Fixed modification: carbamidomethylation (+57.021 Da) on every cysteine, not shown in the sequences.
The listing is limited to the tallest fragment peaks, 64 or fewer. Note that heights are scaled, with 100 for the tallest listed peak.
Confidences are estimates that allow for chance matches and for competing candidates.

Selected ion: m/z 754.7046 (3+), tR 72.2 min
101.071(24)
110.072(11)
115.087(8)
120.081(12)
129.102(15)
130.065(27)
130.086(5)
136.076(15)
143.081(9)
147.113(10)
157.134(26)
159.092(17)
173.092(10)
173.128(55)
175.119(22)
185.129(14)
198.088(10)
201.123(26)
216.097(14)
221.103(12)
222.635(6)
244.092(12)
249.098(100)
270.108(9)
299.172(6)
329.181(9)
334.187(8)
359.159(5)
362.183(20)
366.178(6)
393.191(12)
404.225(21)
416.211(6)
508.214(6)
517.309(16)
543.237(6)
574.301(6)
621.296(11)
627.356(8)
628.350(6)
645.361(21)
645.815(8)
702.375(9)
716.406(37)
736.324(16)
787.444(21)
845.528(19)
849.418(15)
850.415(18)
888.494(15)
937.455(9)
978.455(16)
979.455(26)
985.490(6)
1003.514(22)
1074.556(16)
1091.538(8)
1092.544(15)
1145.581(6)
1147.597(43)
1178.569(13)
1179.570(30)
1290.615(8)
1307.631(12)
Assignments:
* 716.41 = y6
* 157.13 = a2
* 101.07 = Q immonium
* 1003.51 = y9
* 175.12 = y1
* 404.23 = y3
* 787.44 = y7
* 645.36 = y5
* 159.09 = W immonium
* 517.31 = y4
* 1074.56 = y10
* 888.49 = y8
* 185.13 = b2
* 627.36 = y5-H2O
* 299.17 = b3
* 543.24 = b5
* 1145.58 = y11
* 359.16 = int. TAAD
ID: ALNEDLSSWTAADTAAQITQR
Reliability: near certain
Molecular formula: C95H152N28O36 | Theoretical neutral mass: 2261.0924 Da | Precursor mass error: -0.2 ppm | Bond coverage: 13 of 20

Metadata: Sampled organism(s): Homo sapiens. Experimental condition: material: liver tissue; method: LC-MS/MS, Q Exactive HF. Tandem mass spectra were obtained by HCD.